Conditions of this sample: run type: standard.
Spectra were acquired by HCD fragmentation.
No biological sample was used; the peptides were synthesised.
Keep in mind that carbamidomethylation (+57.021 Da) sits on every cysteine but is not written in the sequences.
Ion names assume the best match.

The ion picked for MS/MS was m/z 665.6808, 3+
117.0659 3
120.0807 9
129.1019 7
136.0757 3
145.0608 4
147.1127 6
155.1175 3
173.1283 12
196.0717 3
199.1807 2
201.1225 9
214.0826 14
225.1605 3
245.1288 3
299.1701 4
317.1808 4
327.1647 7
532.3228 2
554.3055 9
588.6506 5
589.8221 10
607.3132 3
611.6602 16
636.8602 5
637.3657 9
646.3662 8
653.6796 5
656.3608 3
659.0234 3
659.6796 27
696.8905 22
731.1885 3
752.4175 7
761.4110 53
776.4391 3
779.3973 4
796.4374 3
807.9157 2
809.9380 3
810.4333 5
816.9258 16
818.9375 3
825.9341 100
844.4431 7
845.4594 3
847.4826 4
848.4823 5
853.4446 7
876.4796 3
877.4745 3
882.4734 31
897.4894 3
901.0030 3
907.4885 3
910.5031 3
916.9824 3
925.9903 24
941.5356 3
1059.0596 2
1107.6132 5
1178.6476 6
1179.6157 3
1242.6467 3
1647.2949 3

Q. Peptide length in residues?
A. The peptide has 19 residues.

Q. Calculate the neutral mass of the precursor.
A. Subtract 1.00728 from the m/z and multiply the result by 3: 1994.021 Da.

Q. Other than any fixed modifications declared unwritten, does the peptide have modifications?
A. No modification to report.

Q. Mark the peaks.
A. 147.1127 is y1 +K | 779.3973 is y7 | 907.4885 is y8 +K | 1107.6132 is y10 +SL | 554.3055 is y10^2 | 1178.6476 is y11 +A | 589.8221 is y11^2 | 646.3662 is y12^2 +I | 696.8905 is y13^2 +T | 761.4110 is y14^2 +E | 825.9341 is y15^2 +E | 882.4734 is y16^2 +L | 588.6506 is y16^3 | 925.9903 is y17^2 +S | 145.0608 is b2 +GS | 129.1019 is y1-H2O | 637.3657 is y12-H2O^2 | 816.9258 is y15-H2O^2 | 916.9824 is y17-H2O^2 | 214.0826 is b3-H2O | 327.1647 is b4-H2O | 117.0659 is a2 | 659.6796 is prec-H2O^3 | 173.1283 is int. SL-CO | 201.1225 is int. SL | 120.0807 is Imm-F

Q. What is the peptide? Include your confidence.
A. GSSLEETIASLKAEVEGFK
Estimated confidence: very high
Close rivals: none